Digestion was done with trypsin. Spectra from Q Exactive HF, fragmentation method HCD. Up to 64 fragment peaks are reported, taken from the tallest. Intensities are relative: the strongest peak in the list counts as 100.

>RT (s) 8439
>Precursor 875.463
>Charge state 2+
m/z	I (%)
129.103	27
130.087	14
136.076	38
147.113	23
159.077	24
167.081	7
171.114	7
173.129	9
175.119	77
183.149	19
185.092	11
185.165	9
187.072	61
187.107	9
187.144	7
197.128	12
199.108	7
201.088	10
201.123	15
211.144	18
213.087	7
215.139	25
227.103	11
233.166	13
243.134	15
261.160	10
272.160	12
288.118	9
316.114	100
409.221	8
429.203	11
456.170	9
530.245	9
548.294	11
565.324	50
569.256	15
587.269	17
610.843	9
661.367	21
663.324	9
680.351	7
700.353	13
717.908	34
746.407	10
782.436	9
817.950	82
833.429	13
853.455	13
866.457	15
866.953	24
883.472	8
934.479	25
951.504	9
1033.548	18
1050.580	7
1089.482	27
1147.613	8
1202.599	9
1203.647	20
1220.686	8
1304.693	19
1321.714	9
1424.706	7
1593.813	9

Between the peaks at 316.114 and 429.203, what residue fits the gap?
The gap is 113.089, which matches leucine or isoleucine (L/I), residue mass 113.084.

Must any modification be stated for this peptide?
No.

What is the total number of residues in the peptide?
16 residues long.

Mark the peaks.
175.119: y_1
565.324: y_4
680.351: y_5
951.504: y_8
1050.580: y_9
1220.686: y_11
610.843: y_11++
1321.714: y_12
661.367: y_12++
717.908: y_13++
782.436: y_14++
817.950: y_15++
187.072: b_2
316.114: b_3
429.203: b_4
530.245: b_5
587.269: b_6
700.353: b_7
548.294: y_4-NH3
663.324: y_5-NH3
833.429: y_7-NH3
934.479: y_8-NH3
1033.548: y_9-NH3
1203.647: y_11-NH3
1304.693: y_12-NH3
569.256: b_6-H2O
159.077: a_2
288.118: a_3
866.457: precursor-H2O++
866.953: precursor-NH3++
171.114: int GL
173.129: int VT-CO
187.144: int IT-CO
197.128: int IT-H2O
201.088: int AE
201.123: int VT
215.139: int IT
243.134: int EI
272.160: int ITG

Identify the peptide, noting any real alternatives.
{"DAEITGLVTGLDSFRR": 0.99}

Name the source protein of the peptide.
Nucleolin homolog 1 (nucl-1, O45181, Caenorhabditis elegans), residues 566 to 581.

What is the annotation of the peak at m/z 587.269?
m/z 587.269 represents b_6, namely the first 6 residues (DAEITG), charge 1+.

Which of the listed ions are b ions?
b2, b3, b4, b5, b6 and b7.